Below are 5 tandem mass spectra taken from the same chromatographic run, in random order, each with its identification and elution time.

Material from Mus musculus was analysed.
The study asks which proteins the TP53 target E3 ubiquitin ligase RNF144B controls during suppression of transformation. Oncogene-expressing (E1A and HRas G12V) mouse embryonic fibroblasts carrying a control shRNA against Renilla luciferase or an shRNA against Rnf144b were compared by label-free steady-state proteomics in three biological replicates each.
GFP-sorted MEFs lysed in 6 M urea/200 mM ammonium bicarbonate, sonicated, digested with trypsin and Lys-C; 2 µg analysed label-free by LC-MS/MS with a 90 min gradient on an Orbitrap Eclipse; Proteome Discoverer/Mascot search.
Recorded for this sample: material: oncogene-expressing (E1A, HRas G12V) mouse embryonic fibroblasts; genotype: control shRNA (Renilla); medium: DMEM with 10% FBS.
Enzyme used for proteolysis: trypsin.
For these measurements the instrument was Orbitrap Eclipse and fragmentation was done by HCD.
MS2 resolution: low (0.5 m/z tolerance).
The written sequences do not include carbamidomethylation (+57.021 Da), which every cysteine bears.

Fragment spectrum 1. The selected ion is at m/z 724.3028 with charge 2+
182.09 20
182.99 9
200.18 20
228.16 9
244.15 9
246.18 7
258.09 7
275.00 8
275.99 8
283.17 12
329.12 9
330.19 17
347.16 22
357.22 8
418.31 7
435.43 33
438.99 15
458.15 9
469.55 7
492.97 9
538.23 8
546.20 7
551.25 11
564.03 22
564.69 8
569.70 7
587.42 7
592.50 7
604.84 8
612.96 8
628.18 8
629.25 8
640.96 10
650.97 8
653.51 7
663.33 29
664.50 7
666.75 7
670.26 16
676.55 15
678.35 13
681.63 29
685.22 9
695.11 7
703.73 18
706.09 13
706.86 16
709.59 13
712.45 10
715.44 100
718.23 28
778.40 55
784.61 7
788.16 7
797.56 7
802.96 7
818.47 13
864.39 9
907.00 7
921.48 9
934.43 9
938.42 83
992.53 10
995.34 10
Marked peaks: y3 +CQK at 435.43; y5 +VE at 663.33; y6 +D at 778.40; y7 +C at 938.42; y8++ +Y at 551.25; b2 +QA at 200.18; b3 +F at 347.16; b5 +YC at 670.26; y2-NH3 at 258.09; y3-NH3 at 418.31; y4-H2O at 546.20; b2-H2O at 182.09; b3-H2O at 329.12; b3-NH3 at 330.19; b8-H2O at 995.34; prec-H2O++ at 715.44; y5 isotope at 664.50
Likeliest peptide: QAFYCDVECQK (secure)
Eluted at 40.4 min

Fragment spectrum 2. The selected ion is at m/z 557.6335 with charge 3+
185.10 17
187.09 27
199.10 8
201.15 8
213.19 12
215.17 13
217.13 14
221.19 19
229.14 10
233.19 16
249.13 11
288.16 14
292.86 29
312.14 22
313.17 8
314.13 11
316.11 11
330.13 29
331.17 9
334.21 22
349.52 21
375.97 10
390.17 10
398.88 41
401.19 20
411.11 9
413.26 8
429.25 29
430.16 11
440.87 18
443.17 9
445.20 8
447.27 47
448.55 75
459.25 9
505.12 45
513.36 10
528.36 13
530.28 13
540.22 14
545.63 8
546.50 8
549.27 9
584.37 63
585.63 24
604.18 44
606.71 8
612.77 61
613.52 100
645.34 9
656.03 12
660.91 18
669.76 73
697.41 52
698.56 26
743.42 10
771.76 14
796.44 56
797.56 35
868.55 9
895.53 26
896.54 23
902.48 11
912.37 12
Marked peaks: y4 at 390.17; y6 +HG at 584.37; y7 +L at 697.41; y8 +V at 796.44; y8++ at 398.88; y9 +V at 895.53; y9++ at 448.55; y10++ +L at 505.12; y13++ +LDT at 669.76; y15++ +GF at 771.76; b2 +EG at 187.09; b3 +F at 334.21; y2-NH3 at 229.14; b3-H2O at 316.11; b6-H2O at 645.34; y5 or b4 at 447.27; y12++ or b11++ at 612.77; y7 isotope at 698.56; y8 isotope at 797.56
Likeliest peptide: EGFLDTLVVLHGSGAR (secure)
Eluted at 82.8 min

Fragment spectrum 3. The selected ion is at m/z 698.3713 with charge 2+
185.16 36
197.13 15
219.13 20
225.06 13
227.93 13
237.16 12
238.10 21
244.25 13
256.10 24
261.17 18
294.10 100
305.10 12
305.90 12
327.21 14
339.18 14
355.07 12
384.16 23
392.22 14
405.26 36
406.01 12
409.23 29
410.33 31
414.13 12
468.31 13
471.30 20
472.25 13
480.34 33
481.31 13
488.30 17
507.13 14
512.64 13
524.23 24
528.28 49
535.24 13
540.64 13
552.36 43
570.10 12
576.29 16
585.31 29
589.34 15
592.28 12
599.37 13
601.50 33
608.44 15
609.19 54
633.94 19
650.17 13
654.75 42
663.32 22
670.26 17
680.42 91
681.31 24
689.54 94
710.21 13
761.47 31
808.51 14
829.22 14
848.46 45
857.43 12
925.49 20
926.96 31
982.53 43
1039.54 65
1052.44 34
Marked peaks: y4 at 488.30; y5 +L at 601.50; y8 +PQV at 925.49; y9 +G at 982.53; y10 +G at 1039.54; y13++ +PAT at 654.75; b2 +SP at 185.16; b3 +A at 256.10; b5 +TG at 414.13; b6 +G at 471.30; b3-H2O at 238.10; b4-H2O at 339.18; prec-H2O++ at 689.54
Likeliest peptide: SPATGGPQVLNAQR (secure)
Eluted at 30.9 min

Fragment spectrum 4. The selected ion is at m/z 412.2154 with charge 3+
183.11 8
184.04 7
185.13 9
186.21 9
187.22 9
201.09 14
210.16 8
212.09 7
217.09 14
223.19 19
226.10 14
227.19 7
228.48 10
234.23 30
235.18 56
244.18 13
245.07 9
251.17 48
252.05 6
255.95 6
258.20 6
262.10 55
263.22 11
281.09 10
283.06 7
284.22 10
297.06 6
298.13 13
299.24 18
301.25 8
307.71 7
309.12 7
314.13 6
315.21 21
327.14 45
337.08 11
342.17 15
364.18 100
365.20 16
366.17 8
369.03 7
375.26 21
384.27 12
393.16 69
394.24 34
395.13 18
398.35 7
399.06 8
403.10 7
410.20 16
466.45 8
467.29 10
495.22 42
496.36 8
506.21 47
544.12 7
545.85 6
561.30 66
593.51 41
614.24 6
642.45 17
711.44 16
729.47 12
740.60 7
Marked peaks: y2 +DK at 262.10; y3 +M at 393.16; y4 +L at 506.21; y5++ +S at 297.06; y9++ at 561.30; b2 +LH at 251.17; b3 +L at 364.18; b4 +M at 495.22; b5 +F at 642.45; b6 +S at 729.47; a2 at 223.19; a4 at 467.29; b4 isotope at 496.36
Likeliest peptide: LHLMFSLMDK (secure)
Eluted at 71.4 min

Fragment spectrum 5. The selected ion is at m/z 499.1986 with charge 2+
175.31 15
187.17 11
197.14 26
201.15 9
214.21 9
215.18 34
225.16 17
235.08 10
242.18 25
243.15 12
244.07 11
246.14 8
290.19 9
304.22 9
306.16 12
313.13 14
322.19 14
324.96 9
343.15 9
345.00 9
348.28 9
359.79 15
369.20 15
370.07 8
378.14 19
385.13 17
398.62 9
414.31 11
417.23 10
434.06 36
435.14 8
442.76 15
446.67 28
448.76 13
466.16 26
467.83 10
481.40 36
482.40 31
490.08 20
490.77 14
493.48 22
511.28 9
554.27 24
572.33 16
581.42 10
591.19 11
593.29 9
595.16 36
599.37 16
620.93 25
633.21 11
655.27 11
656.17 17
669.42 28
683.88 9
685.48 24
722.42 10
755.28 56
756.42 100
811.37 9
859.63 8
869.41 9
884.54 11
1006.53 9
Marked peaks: y1 +R at 175.31; y2 +M at 306.16; y3 +C at 466.16; y4 +E at 595.16; y5 +C at 755.28; y5++ at 378.14; b2-H2O at 225.16; b3-H2O at 385.13; a2 at 215.18; prec-H2O++ at 490.08
Likeliest peptide: ELCECMR (secure)
Eluted at 22.1 min